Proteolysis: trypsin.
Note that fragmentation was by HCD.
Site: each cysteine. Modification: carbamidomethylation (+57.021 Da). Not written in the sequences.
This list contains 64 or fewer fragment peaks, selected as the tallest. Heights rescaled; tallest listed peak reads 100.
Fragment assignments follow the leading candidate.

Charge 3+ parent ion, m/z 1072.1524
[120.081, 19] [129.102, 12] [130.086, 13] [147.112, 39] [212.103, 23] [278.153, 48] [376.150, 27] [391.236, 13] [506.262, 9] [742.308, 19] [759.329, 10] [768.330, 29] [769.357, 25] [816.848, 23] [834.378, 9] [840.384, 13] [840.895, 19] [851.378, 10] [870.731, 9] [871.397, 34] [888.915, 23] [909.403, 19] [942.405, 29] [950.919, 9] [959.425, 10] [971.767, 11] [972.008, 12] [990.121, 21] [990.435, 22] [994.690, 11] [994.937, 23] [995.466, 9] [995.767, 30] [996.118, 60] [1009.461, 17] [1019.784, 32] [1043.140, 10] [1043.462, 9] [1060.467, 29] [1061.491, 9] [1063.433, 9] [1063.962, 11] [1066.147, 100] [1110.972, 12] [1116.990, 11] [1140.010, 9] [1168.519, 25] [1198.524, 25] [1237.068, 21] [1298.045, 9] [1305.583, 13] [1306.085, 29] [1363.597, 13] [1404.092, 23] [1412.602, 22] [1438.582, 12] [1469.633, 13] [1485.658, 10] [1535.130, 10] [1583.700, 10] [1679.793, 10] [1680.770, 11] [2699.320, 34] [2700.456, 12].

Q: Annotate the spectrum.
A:
147.112  y1 +K
278.153  y2 +M
391.236  y3 +I
506.262  y4 +D
1198.524  y10
1485.658  y13 +STV
1679.793  y15 +PP
840.384  y15++
888.915  y16++ +P
1140.010  y21++
1168.519  y22++ +G
1237.068  y23++ +H
1305.583  y24++ +H
742.308  b7
1438.582  b14
768.330  b15++ +P
816.848  b16++ +P
959.425  b19++ +PST
1116.990  b22++ +VSE
1412.602  b27++
129.102  y1-H2O
130.086  y1-NH3
1009.461  y19-H2O++
212.103  b3-H2O
1363.597  b13-H2O
759.329  b15-H2O++
950.919  b19-NH3++
1043.462  b21-H2O++
1404.092  b27-NH3++
1066.147  p-H2O+++
376.150  internal PYN(deam)
120.081  Imm-F
1306.085  y24++ isotope

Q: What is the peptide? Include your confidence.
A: ASAPYN(deam)HHGSRDSGPPPSTVSEAEFEDIMK
Assignment confidence: 99%
Other contenders: none